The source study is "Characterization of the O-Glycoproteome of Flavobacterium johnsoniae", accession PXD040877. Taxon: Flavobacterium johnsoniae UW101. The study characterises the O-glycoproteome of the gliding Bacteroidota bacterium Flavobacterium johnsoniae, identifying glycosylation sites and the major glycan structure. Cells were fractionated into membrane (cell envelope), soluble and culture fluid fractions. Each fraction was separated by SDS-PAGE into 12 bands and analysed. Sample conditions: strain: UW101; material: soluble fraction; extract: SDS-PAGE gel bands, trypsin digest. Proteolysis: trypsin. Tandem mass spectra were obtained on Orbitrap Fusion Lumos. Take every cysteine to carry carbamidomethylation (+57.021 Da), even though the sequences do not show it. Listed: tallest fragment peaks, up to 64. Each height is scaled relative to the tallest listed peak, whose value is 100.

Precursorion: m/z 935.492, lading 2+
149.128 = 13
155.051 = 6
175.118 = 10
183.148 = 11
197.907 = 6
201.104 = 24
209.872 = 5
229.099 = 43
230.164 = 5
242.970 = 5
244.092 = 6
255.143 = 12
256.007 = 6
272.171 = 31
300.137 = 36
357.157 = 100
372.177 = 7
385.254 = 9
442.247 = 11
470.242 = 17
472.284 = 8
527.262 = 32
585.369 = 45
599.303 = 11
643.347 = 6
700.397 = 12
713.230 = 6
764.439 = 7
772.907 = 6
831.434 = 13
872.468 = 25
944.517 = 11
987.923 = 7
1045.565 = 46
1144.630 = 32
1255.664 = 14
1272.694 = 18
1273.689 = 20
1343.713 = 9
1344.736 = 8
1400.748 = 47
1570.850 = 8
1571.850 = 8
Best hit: [+26.0157]-MAAGLGAQVTIMDLSLPR
How sure: very likely
Modifications: an acetaldehyde adduct on the N-terminus; Intensity explained: 80%; Bond coverage: 16 of 17; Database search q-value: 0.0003; Protein's organism: Flavobacterium johnsoniae; Residues whose order the peaks leave open: M1-A2
Annotated peaks: 357.157 = b4, 1400.748 = y13, 1045.565 = y9, 585.369 = y5, 229.099 = b2, 300.137 = b3, 527.262 = b6, 1144.630 = y10, 272.171 = y2, 201.104 = a2, 1273.689 = y11 13C, 1272.694 = y11, 470.242 = b5, 1255.664 = y11-17, 831.434 = y7, 255.143 = y2-17, 700.397 = y6, 944.517 = y8, 442.247 = a5, 175.118 = y1, 385.254 = y3, 1571.850 = y15 13C, 472.284 = y4, 1570.850 = y15